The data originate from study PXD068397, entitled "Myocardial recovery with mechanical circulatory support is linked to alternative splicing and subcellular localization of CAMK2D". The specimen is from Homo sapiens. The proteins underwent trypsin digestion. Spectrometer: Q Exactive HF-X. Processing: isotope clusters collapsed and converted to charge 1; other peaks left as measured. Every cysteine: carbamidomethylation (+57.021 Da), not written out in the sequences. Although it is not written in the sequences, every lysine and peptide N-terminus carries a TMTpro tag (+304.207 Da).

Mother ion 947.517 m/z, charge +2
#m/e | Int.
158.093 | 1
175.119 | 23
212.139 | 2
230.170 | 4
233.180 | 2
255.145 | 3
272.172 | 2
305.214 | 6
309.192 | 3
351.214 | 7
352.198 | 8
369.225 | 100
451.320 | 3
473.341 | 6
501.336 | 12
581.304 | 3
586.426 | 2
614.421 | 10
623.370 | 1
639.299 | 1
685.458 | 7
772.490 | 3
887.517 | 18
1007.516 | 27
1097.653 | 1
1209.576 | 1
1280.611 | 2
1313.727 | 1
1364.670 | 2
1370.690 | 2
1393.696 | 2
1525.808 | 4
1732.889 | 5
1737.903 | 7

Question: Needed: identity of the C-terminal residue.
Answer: That is arginine (R).

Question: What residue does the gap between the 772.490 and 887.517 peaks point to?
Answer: A residue mass of 115.027, that of aspartate (D), matches the observed gap of 115.027.

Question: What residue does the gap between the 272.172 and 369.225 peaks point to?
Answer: Gap of 97.053 observed, consistent with residue mass 97.053 for proline (P).

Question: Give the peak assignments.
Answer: 158.093: y1-17, 175.119: y1, 255.145: y2-17, 272.172: y2, 305.214: intact tag, 351.214: y3-18, 352.198: y3-17, 369.225: y3, 473.341: a2, 501.336: b2, 581.304: y5, 586.426: a3, 614.421: b3, 639.299: int PLSEPD, 685.458: b4, 772.490: b5, 887.517: b6, 1007.516: y9, 1097.653: b8, 1209.576: y11, 1280.611: y12, 1313.727: b10, 1393.696: y13, 1525.808: b12

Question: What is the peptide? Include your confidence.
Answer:
1. PVLASDPLSEPDPPR (99%)

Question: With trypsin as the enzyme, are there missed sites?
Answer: No.

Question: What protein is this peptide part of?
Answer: Titin (TTN, Q8WZ42), residues 19716 to 19730.

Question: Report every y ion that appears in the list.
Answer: y1, y2, y3, y5, y9, y11, y12 and y13.

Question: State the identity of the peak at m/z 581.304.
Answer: The peak at m/z 581.304 is the ion y5, which here means the last 5 residues (PDPPR), charge 1+.